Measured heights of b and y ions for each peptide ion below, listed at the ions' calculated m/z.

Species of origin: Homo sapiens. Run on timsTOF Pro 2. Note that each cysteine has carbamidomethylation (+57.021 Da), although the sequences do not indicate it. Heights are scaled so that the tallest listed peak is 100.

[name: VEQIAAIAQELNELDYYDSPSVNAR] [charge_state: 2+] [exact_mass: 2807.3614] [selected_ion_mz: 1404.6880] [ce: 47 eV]
  m/z (Th)  intensity Annotation
--------------------------------
   643.352         65         y6
   725.419         73         b7
   730.384        100         y7
   845.411         97         y8
  1166.642         51        b11
  1171.538         70        y10
//

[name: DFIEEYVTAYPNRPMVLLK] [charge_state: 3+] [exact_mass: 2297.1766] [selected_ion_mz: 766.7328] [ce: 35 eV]
  m/z (Th)  intensity Annotation
--------------------------------
   634.272         40         b5
   701.897        100    y12(2+)
   832.963         36    y14(2+)
   897.485         55    y15(2+)
   962.006         59    y16(2+)
  1018.548         85    y17(2+)
  1068.488         18         b9
//

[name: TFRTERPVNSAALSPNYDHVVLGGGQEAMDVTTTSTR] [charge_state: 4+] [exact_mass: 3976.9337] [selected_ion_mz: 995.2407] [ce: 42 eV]
  m/z (Th)  intensity Annotation
--------------------------------
   666.342         91         y6
   722.389         85    b13(2+)
   765.905         56    b14(2+)
   880.437         74         y8
   987.537         74         b8
  1010.498        100    b18(2+)
  1011.478         87         y9
  1082.515         52        y10
  1128.561         22    b20(2+)
  1211.557         46        y11
//

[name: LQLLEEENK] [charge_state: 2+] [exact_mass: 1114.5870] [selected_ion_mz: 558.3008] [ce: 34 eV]
  m/z (Th)  intensity Annotation
--------------------------------
   261.156         73         y2
   355.234         20         b3
   519.241         86         y4
   648.284        100         y5
   761.368         60         y6
   874.452         71         y7
  1002.510         52         y8
//

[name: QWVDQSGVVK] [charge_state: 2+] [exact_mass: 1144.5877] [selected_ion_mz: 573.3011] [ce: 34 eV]
  m/z (Th)  intensity Annotation
--------------------------------
   246.181         45         y2
   414.214        100         b3
   489.303         42         y5
   617.362         32         y6
   732.389         33         y7
   744.331         30         b6
   831.457         45         y8
  1017.536         22         y9
//

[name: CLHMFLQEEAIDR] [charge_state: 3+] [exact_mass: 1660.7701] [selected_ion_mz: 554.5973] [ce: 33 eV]
  m/z (Th)  intensity Annotation
--------------------------------
   274.122         60         b2
   290.146          9         y2
   403.230        100         y3
   411.181         99         b3
   465.720         68     b7(2+)
   474.267         37         y4
   487.251         90     y8(2+)
   530.241         41     b8(2+)
   542.221         63         b4
   603.310         60         y5
   686.823         53    b11(2+)
   689.290         36         b5
   732.352         79         y6
   744.336         70    b12(2+)
   802.374         21         b6
   860.411         50         y7
   930.432         37         b7
  1059.475         27         b8
//

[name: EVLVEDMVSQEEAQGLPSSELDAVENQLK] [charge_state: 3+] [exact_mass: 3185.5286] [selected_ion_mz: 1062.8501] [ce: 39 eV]
  m/z (Th)  intensity Annotation
--------------------------------
   229.118         14         b2
   260.197         27         y2
   342.202         27         b3
   441.271         18         b4
   502.298         14         y4
   570.313         22         b5
   631.341         14         y5
   685.340         15         b6
   715.362        100    y13(2+)
   730.409         18         y6
   771.904         26    y14(2+)
   800.415         36    y15(2+)
   801.446         17         y7
   816.381         13         b7
   864.444         14    y16(2+)
   899.963         24    y17(2+)
   915.449         15         b8
   916.473         21         y8
   964.484         42    y18(2+)
  1002.481          3         b9
  1029.557         15         y9
  1093.035         18    y20(2+)
  1130.540         11        b10
  1136.551         16    y21(2+)
  1158.600          8        y10
  1186.085         35    y22(2+)
  1245.632         12        y11
  1388.625          3        b12
  1429.717         31        y13
  1459.662          9        b13
  1599.822          7        y15
  1644.742          3        b15
//

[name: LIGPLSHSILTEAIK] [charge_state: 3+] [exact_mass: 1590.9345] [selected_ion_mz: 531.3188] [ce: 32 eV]
  m/z (Th)  intensity Annotation
--------------------------------
   260.197         72         y2
   460.277         11         y4
   506.295         79     y9(2+)
   549.811        100    y10(2+)
   561.324         77         y5
   654.880         53    y12(2+)
   674.408         52         y6
   683.390         68    y13(2+)
   718.425         24         b7
   787.492         56         y7
   805.457         58         b8
   874.524         22         y8
  1011.583         30         y9
  1098.615         25        y10
  1211.699         46        y11
//

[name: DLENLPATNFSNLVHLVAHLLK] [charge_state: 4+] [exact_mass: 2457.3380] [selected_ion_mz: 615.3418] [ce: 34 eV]
  m/z (Th)  intensity Annotation
--------------------------------
   465.798        100     y8(2+)
   472.204         52         b4
   510.340         19         y4
   571.874         56    y10(2+)
   581.377         18         y5
   585.288         79         b5
   672.411         83    y12(2+)
   680.445          8         y6
   793.529         73         y7
   802.967         77    y14(2+)
   930.588         39         y8
   937.536         19    y17(2+)
  1029.657         89         y9
  1142.741         32        y10
//

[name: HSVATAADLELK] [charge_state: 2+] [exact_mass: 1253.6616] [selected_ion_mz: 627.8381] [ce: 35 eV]
  m/z (Th)  intensity Annotation
--------------------------------
   225.098         64         b2
   260.197         85         y2
   324.167         66         b3
   496.251         19         b5
   502.324         50         y4
   617.350         63         y5
   688.388         57         y6
   753.353        100         b8
   759.425         31         y7
   860.472         48         y8
   866.437         24         b9
   931.509         51         y9
   995.479         48        b10
  1030.578         53        y10
  1108.563         47        b11
  1117.610         64        y11
//

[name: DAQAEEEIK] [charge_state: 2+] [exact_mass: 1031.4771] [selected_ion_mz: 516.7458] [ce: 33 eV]
  m/z (Th)  intensity Annotation
--------------------------------
   386.167        100         b4
   389.239         72         y3
   518.282         69         y4
   647.325         27         y5
   718.362         67         y6
   846.420         49         y7
//

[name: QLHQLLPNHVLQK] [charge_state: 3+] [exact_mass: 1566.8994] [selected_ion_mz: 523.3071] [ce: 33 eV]
  m/z (Th)  intensity Annotation
--------------------------------
   244.166        100     y4(2+)
   275.171         50         y2
   379.209         89         b3
   388.255         75         y3
   507.267         81         b4
   541.299         81     b9(2+)
   620.352         71         b5
   624.383         28         y5
   733.436         35         b6
   738.426         27         y6
   835.478         72         y7
   948.562         44         y8
//

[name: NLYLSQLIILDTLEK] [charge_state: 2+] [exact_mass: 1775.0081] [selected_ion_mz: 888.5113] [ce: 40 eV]
  m/z (Th)  intensity Annotation
--------------------------------
   276.155         80         y2
   391.198         78         b3
   490.287         68         y4
   504.282         67         b4
   591.314         49         b5
   605.314         51         y5
   718.398         63         y6
   719.372         26         b6
   831.482        100         y7
   832.456         33         b7
   944.566         59         y8
   945.540         53         b8
  1057.650         30         y9
  1058.625         25         b9
  1185.709         39        y10
  1272.741         44        y11
  1385.825         41        y12
  1548.888          8        y13
//